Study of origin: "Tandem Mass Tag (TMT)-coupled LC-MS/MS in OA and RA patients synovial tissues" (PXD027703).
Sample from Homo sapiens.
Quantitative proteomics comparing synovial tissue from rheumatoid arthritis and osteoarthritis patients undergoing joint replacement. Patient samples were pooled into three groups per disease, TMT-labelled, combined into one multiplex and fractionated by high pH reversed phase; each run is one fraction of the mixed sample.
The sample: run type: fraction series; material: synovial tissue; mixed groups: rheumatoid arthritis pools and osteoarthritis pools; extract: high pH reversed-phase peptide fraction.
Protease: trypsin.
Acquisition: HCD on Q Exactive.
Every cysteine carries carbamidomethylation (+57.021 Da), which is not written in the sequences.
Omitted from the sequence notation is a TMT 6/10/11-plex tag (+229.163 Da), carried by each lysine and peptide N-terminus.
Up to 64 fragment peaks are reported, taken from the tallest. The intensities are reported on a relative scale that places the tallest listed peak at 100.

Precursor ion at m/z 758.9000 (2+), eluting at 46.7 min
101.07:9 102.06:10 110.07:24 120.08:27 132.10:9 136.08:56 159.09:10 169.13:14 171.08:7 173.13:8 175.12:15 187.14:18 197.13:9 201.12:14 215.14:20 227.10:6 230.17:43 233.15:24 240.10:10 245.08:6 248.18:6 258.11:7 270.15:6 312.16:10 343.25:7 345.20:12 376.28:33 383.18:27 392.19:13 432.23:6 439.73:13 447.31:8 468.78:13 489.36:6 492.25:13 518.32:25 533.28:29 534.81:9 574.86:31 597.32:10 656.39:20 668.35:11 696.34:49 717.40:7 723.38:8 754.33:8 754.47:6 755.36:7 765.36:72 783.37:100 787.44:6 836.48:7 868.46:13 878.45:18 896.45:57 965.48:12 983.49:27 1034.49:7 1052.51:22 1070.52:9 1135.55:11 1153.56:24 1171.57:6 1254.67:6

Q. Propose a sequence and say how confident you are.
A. DSTYSLSSTLTL
Estimated confidence: 0.99

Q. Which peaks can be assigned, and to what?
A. y1 132.10; y2 233.15; b1 345.20; b2 432.23; b3 533.28; b4 696.34; b5 783.37; b6 896.45; b7 983.49; b8 1070.52; b9 1171.57; y2-H2O 215.14; b5-H2O 765.36; b6-H2O 878.45; b7-H2O 965.48; b8-H2O 1052.51; b9-H2O 1153.56; a4 668.35; a6 868.46; SL-CO internal 173.13; SL internal 201.12; immonium Y 136.08; tag ion 230.17